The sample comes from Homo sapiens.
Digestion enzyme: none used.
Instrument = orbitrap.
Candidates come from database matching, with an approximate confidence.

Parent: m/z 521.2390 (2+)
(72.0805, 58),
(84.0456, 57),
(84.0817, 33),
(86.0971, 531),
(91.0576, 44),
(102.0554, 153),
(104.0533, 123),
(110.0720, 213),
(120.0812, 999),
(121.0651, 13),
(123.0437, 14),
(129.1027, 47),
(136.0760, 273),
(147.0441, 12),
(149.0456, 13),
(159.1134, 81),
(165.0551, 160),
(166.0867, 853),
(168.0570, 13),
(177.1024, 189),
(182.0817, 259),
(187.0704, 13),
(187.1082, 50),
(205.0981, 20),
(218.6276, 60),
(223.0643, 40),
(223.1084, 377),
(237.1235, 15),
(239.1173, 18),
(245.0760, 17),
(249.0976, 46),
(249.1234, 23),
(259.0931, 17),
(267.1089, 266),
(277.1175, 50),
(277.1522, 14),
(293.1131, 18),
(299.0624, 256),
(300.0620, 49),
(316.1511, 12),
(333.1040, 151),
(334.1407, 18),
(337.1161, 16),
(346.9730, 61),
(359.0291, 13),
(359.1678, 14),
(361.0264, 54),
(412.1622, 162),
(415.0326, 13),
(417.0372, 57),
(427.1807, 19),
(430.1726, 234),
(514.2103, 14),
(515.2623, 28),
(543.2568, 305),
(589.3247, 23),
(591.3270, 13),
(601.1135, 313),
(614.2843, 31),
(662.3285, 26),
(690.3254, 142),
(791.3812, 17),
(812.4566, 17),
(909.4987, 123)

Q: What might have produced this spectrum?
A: HEYIFEGF
Probability: 0.99
Alternatives: none close

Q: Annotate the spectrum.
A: 84.0456 -> Imm-E-H2O | 86.0971 -> Imm-L/I | 102.0554 -> Imm-E | 110.0720 -> Imm-H | 120.0812 -> Imm-F | 136.0760 -> Imm-Y | 166.0867 -> y1 | 187.0704 -> int(EG) | 205.0981 -> y2-H2O | 223.1084 -> y2 | 239.1173 -> a2 | 249.0976 -> b2-H2O | 249.1234 -> int(FE-CO) | 267.1089 -> b2 | 277.1175 -> int(FE) | 293.1131 -> int(EY) | 334.1407 -> y3-H2O | 412.1622 -> b3-H2O | 430.1726 -> b3 | 515.2623 -> a4 | 543.2568 -> b4 | 662.3285 -> a5 | 690.3254 -> b5

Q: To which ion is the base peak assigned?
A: What appears at m/z 120.0812 is Imm-F, namely the immonium ion of phenylalanine.

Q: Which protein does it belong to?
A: Ribonuclease 3 (DROSHA, Q9NRR4), residues 597 to 604.

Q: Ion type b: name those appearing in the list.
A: b2, b3, b4 and b5.

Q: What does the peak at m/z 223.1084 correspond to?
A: m/z 223.1084, ion y2, the last 2 residues (GF), charge 1+.